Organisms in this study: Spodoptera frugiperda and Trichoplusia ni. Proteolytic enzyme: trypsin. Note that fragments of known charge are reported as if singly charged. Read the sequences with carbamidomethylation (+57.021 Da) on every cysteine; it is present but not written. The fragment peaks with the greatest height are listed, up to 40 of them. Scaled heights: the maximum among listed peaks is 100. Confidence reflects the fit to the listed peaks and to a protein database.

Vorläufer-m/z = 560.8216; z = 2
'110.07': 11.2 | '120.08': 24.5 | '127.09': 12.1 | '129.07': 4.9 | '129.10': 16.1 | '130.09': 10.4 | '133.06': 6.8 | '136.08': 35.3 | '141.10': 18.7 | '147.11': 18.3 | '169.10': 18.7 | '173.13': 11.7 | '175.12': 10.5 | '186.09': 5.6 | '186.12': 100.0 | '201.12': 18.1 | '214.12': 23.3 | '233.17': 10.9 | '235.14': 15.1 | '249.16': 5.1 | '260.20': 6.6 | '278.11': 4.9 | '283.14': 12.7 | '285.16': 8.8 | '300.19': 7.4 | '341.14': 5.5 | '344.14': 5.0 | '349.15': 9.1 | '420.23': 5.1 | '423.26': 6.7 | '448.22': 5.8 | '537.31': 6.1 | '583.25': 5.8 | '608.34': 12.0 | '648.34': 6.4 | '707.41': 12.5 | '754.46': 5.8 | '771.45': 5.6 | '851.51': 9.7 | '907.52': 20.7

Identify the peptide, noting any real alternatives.
NVSIVANYIK
Match confidence: high

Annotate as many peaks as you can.
129.10 y1-H2O; 130.09 y1-NH3; 136.08 imm(Y); 147.11 y1; 173.13 int(SI-CO); 186.09 int(AN); 186.12 a2; 201.12 int(SI); 214.12 b2; 260.20 y2; 278.11 int(NY); 283.14 b3-H2O; 285.16 int(VAN); 300.19 int(VSI); 349.15 int(ANY); 423.26 y3; 448.22 int(VANY); 537.31 y4; 608.34 y5; 707.41 y6; 907.52 y8

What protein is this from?
Structural maintenance of chromosomes protein (SFRICE_007152, A0A2H1V4J8, Spodoptera frugiperda), residues 1227 to 1236 (not unique: other genes encoding it, 2).

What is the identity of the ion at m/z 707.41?
Assignment for m/z 707.41: y6, i.e. the last 6 residues (VANYIK), charge 1+.

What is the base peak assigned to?
The peak at m/z 186.12 belongs to a2, i.e. the first 2 residues (NV), charge 1+, minus CO.